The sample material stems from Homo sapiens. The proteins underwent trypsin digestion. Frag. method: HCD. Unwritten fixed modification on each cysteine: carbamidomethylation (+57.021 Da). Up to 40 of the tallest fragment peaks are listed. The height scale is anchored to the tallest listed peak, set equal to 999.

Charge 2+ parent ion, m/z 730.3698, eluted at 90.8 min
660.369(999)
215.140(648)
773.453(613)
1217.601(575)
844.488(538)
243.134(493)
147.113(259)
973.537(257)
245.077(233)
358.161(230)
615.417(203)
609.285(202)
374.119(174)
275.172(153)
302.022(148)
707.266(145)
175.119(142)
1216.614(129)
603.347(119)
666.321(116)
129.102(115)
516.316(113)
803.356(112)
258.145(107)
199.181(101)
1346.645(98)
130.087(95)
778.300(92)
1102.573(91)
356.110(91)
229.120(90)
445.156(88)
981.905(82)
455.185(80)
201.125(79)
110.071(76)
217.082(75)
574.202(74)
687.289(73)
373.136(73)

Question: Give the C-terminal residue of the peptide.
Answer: K, lysine.

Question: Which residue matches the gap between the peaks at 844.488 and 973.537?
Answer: The match is glutamine (Q) with deamidation: gap 129.049, residue mass 129.043.

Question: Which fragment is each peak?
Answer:
147.113  y1 +K
275.172  y2 +Q
516.316  y4 +QL
603.347  y5 +S
660.369  y6 +G
773.453  y7 +L
844.488  y8 +A
973.537  y9 +Q(deam)
1102.573  y10 +E
1217.601  y11 +D
1346.645  y12 +E
243.134  b2 +IE
358.161  b3 +D
687.289  b6 +EQ(deam)A
129.102  y1-H2O
130.087  y1-NH3
258.145  y2-NH3
215.140  a2
217.082  int(ED-CO)
245.077  int(ED)
356.110  int(EDE-H2O)
374.119  int(EDE)
445.156  int(DEQ(deam)A)

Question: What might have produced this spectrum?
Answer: IEDEQ(deam)ALGSQLQK
Confidence: 99%

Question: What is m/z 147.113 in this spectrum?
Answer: The peak at m/z 147.113 is the ion y1, which here means the last residue (K), charge 1+.